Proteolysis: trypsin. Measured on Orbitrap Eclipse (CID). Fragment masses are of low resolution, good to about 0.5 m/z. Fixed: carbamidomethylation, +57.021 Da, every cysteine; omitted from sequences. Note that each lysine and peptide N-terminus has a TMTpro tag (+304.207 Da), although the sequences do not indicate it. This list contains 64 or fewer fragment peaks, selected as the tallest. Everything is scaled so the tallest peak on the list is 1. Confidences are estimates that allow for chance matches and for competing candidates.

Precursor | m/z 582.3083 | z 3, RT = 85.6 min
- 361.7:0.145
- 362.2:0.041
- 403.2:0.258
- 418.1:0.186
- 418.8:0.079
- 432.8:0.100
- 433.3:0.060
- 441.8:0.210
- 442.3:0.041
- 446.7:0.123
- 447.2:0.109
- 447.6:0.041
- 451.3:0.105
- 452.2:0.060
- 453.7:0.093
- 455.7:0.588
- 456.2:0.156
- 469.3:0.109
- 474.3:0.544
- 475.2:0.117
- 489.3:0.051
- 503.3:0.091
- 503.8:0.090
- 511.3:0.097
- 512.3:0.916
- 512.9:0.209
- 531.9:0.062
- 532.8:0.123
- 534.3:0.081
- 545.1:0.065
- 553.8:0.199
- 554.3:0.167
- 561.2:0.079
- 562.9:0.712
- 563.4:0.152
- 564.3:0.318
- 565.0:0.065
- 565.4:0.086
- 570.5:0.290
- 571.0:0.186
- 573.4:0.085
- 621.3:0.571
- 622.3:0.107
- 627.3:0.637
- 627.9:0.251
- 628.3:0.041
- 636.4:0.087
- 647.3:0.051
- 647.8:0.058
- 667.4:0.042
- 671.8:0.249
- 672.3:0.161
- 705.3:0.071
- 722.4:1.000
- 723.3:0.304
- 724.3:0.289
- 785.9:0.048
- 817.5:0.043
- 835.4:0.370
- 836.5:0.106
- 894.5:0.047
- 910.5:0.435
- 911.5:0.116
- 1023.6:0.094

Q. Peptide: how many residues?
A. Its length is 12 residues.

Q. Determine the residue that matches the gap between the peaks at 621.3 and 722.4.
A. The gap equals 101.1 and corresponds to threonine (T), which has a residue mass of 101.0.

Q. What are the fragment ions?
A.
361.7 y6²⁺
403.2 y3
418.1 y7²⁺
455.7 b5²⁺
456.2 y4-H2O
474.3 y4
475.2 y4 iso1
511.3 y8²⁺
512.3 b6²⁺
553.8 b7-H2O²⁺
562.9 b7²⁺
621.3 y5
622.3 y5 iso1
627.3 b8-H2O²⁺
636.4 b8²⁺
647.3 y11²⁺
667.4 b3
671.8 b9²⁺
705.3 y6-NH3
722.4 y6
723.3 y6 iso1
785.9 b11²⁺
817.5 y7-H2O
835.4 y7
836.5 y7 iso1
910.5 b5
911.5 b5 iso1
1023.6 b6

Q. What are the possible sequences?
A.
1. FTNGWITFANNR - 99%

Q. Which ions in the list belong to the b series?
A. b3, b5, b6, b7, b8, b9 and b11.